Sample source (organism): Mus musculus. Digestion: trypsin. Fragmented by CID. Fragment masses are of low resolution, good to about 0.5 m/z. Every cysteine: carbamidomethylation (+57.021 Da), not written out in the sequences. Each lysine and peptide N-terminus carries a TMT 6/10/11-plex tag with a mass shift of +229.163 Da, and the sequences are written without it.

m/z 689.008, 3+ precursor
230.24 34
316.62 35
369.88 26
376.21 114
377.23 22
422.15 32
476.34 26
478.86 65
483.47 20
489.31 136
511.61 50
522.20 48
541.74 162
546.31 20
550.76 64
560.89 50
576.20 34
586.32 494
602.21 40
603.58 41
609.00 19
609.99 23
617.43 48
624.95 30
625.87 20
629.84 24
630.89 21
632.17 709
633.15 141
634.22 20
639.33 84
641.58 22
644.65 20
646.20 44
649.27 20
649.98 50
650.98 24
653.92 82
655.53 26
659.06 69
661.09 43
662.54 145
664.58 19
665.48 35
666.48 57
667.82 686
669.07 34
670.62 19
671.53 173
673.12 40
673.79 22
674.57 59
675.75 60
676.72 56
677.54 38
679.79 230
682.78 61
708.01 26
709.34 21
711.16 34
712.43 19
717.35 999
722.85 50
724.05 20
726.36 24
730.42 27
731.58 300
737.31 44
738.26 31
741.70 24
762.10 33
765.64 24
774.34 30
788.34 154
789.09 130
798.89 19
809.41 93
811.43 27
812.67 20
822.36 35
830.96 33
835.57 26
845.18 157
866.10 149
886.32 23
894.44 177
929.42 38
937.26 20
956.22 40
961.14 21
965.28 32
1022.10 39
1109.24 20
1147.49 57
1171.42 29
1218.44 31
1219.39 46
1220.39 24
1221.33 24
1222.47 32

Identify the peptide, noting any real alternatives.
1) DMAYVFSGAYVPLSCR: secure

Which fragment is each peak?
717.35 (b11++), 632.17 (y5), 667.82 (b10++), 586.32 (b9++), 731.58 (y6), 894.44 (y7), 541.74 (b8-H2O++), 866.10 (b14++), 633.15 (y5 isotope), 809.41 (b5), 422.15 (y3), 1171.42 (b9), 476.34 (b2)